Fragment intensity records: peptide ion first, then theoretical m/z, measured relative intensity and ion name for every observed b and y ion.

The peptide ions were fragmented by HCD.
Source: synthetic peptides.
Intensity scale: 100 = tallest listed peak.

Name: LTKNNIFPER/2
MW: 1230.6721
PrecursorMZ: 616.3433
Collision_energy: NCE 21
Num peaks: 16
175.119 12 y1
215.139 9 b2
343.234 12 b3
401.214 58 y3
457.277 4 b4
509.277 100 y8(2+)
548.283 48 y4
559.801 37 y9(2+)
571.320 13 b5
661.367 18 y5
684.404 31 b6
775.410 15 y6
831.472 35 b7
889.453 50 y7
1017.548 14 y8
1057.568 12 b9

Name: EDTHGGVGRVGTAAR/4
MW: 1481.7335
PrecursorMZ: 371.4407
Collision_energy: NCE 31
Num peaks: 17
159.100 1 y3(2+)
175.119 19 y1
246.156 18 y2
296.179 2 y9(3+)
317.193 17 y3
365.720 2 y7(2+)
379.879 49 y12(3+)
394.230 100 y8(2+)
413.562 10 y13(3+)
418.241 4 y4
443.764 14 y9(2+)
451.904 10 y14(3+)
472.275 14 y10(2+)
475.262 13 y5
500.786 99 y11(2+)
569.315 9 y12(2+)
574.331 10 y6

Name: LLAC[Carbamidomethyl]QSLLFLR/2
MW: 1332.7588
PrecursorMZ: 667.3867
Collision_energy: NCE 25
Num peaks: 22
175.119 12 y1
227.175 54 b2
288.203 15 y2
298.213 18 b3
435.271 31 y3
458.243 9 b4
518.784 29 y8(2+)
548.355 23 y4
554.303 41 y9(2+)
586.302 7 b5
610.845 18 y10(2+)
661.440 14 y5
673.334 8 b6
748.472 40 y6
786.418 8 b7
876.530 41 y7
899.502 7 b8
1036.561 41 y8
1046.570 5 b9
1107.598 100 y9
1159.654 3 b10
1220.682 3 y10

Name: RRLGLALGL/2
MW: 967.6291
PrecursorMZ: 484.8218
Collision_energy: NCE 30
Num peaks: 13
132.102 30 y1
189.123 100 y2
298.703 8 b5(2+)
302.207 21 y3
313.210 11 b2
334.222 58 b6(2+)
390.764 74 b7(2+)
419.275 62 b8(2+)
426.294 8 b3
667.436 20 b6
780.520 8 b7
812.535 8 y8
837.542 6 b8

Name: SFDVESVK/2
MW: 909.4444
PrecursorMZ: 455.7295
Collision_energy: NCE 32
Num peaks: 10
147.113 18 y1
235.108 20 b2
246.181 9 y2
333.213 21 y3
350.135 10 b3
412.213 2 y7(2+)
462.256 15 y4
561.324 25 y5
676.351 100 y6
823.420 5 y7

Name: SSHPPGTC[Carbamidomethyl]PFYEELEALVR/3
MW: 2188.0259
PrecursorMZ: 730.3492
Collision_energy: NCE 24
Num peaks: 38
175.119 23 y1
274.187 26 y2
312.130 9 b3
350.721 7 y6(2+)
387.271 27 y3
409.183 1 b4
412.671 9 b8(2+)
415.243 2 y7(2+)
458.309 60 y4
461.198 22 b9(2+)
479.764 3 y8(2+)
534.732 47 b10(2+)
561.295 14 y9(2+)
563.257 3 b6
587.351 99 y5
616.264 44 b11(2+)
664.305 10 b7
680.785 40 b12(2+)
683.356 60 y11(2+)
700.435 71 y6
745.306 47 b13(2+)
763.371 5 y12(2+)
801.848 19 b14(2+)
824.336 71 b8
829.478 74 y7
866.370 14 b15(2+)
890.932 2 y15(2+)
901.888 13 b16(2+)
939.459 12 y16(2+)
958.430 4 b17(2+)
958.520 100 y8
1068.457 51 b10
1121.584 72 y9
1231.520 16 b11
1268.652 8 y10
1360.563 6 b12
1365.705 12 y11
1489.605 8 b13

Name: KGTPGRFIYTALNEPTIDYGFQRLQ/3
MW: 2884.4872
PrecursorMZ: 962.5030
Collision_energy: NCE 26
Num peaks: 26
147.076 65 y1
260.160 25 y2
416.262 10 y3
544.320 10 y4
561.309 10 b10(2+)
596.827 25 b11(2+)
597.347 10 b6
653.369 25 b12(2+)
669.346 65 y11(2+)
691.389 10 y5
710.391 35 b13(2+)
748.410 30 y6
774.912 100 b14(2+)
823.438 10 b15(2+)
911.473 30 y7
930.504 10 b17(2+)
988.018 10 b18(2+)
1020.562 5 b9
1026.500 40 y8
1069.549 15 b19(2+)
1139.584 10 y9
1192.647 5 b11
1240.632 10 y10
1305.731 5 b12
1337.685 40 y11
1548.817 5 b14

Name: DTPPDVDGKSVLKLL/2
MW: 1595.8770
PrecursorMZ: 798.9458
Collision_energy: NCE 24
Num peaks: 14
217.082 2 b2
245.186 2 y2
373.281 3 y3
486.365 1 y4
642.382 1 y12(2+)
676.856 3 b13(2+)
690.909 100 y13(2+)
733.398 10 b14(2+)
741.432 11 y14(2+)
857.582 2 y8
972.609 1 y9
1071.677 1 y10
1224.611 2 b12
1283.757 4 y12

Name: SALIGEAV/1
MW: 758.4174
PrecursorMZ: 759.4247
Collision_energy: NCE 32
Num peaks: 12
118.086 2 y1
159.076 14 b2
189.123 11 y2
272.160 100 b3
318.166 2 y3
375.187 4 y4
385.245 10 b4
442.266 7 b5
488.271 7 y5
571.309 7 b6
601.356 2 y6
642.346 3 b7